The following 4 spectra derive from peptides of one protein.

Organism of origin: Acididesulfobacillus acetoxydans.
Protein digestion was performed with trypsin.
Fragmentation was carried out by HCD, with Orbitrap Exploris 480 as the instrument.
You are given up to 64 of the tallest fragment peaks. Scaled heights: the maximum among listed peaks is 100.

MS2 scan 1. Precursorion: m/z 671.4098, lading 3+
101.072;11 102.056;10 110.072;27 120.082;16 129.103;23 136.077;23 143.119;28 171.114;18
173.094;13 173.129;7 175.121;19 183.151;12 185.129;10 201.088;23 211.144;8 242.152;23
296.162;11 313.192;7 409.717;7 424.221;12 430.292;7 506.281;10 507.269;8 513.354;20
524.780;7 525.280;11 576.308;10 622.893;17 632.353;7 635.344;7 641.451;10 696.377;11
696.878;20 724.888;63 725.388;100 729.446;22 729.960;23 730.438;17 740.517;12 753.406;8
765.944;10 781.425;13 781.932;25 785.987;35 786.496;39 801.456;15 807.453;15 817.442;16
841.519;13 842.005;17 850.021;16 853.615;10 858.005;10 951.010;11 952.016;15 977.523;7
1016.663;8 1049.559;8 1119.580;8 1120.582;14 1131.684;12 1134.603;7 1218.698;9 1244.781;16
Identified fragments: {"101.072": "Q immonium", "102.056": "a(1)", "129.103": "y(1)-H2O", "136.077": "Y immonium", "173.094": "a(2)", "201.088": "b(2)", "296.162": "b(3)-H2O", "424.221": "b(4)-H2O", "513.354": "y(4)", "622.893": "y(10)++", "641.451": "y(5)", "729.446": "y(12)++", "740.517": "y(6)", "785.987": "y(13)++", "841.519": "y(14)-NH3++", "850.021": "y(14)++", "853.615": "y(7)", "1016.663": "y(8)", "1131.684": "y(9)", "1244.781": "y(10)"}
Sequences that fit:
- EALQLNVLDYLVKPIRK, 0.99

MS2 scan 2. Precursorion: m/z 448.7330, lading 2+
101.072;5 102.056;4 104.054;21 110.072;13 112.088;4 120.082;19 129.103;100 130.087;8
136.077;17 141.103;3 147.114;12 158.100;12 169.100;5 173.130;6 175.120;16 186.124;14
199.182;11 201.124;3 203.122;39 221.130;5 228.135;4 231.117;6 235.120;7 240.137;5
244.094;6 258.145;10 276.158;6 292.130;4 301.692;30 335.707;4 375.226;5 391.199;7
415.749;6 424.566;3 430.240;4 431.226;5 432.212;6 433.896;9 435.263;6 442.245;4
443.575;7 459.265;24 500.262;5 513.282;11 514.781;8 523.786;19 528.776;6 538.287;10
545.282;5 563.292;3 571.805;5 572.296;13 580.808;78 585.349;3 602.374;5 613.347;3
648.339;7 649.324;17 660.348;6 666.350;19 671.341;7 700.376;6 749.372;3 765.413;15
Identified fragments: {"101.072": "Q immonium", "102.056": "E immonium", "104.054": "M immonium", "129.103": "y(1)-H2O", "130.087": "y(1)-NH3", "136.077": "Y immonium", "147.114": "y(1)", "203.122": "a(2)", "231.117": "b(2)", "258.145": "y(2)-H2O", "276.158": "y(2)", "375.226": "y(3)", "391.199": "int VQY", "538.287": "y(4)", "648.339": "y(5)-H2O", "649.324": "y(5)-NH3", "666.350": "y(5)", "765.413": "y(6)"}
Sequences that fit:
- MVQYVEK, 0.99

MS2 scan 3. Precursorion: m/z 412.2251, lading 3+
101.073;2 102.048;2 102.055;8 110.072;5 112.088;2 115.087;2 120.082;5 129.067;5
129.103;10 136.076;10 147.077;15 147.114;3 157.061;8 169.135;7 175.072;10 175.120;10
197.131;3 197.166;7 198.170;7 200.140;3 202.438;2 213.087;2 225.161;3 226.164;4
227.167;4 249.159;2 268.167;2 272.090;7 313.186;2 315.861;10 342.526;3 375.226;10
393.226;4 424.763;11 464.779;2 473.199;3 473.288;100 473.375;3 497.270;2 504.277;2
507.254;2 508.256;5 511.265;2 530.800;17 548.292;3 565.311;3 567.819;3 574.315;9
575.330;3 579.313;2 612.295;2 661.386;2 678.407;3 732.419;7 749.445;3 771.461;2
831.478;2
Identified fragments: {"112.088": "R-NH3 immonium", "120.082": "F immonium", "147.077": "a(2)", "157.061": "b(2)-H2O", "169.135": "int PV-CO", "175.072": "b(2)", "175.120": "y(1)", "197.131": "int PV", "213.087": "int DP", "268.167": "int PVA", "272.090": "b(3)-H2O", "315.861": "y(8)+++", "375.226": "y(6)++", "424.763": "y(7)++", "464.779": "y(8)-NH3++", "473.288": "y(8)++", "530.800": "y(9)++", "565.311": "y(10)-H2O++", "574.315": "y(10)++", "661.386": "y(5)-NH3", "678.407": "y(5)", "732.419": "y(6)-NH3", "749.445": "y(6)"}
Sequences that fit:
- SSDPVAFSLRR, 0.99

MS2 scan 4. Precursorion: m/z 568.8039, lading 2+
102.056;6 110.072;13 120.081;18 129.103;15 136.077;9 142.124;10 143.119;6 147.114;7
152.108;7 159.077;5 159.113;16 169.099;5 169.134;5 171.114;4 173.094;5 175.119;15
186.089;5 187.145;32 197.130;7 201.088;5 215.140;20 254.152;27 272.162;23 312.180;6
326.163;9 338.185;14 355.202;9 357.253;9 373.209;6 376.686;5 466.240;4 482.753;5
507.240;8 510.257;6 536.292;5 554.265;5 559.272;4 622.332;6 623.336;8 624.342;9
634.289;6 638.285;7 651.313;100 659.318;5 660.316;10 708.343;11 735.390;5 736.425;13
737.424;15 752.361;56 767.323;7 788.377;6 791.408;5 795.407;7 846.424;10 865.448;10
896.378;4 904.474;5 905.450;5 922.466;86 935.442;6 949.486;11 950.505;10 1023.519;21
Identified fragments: {"102.056": "E immonium", "136.077": "Y immonium", "143.119": "int GL-CO", "159.077": "int TG", "171.114": "int GL", "175.119": "y(1)", "187.145": "a(2)", "197.130": "b(2)-H2O", "215.140": "b(2)", "254.152": "b(3)-H2O", "272.162": "b(3)", "326.163": "y(5)++", "338.185": "y(2)", "373.209": "int TGLT", "376.686": "y(6)++", "554.265": "y(4)", "634.289": "y(5)-NH3", "651.313": "y(5)", "752.361": "y(6)", "865.448": "y(7)", "905.450": "y(8)-NH3", "922.466": "y(8)", "1023.519": "y(9)"}
Sequences that fit:
- LTGLTPSEYR, 0.99

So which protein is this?
Stage 0 sporulation protein A homolog (DEACI_0415, A0A8S0W6N8).

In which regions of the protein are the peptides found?
EALQLNVLDYLVKPIRK (117-133), SSDPVAFSLRR (217-227), MVQYVEK (457-463), LTGLTPSEYR (542-551).

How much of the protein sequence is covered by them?
They cover 8% of the protein, 45 of its 561 residues.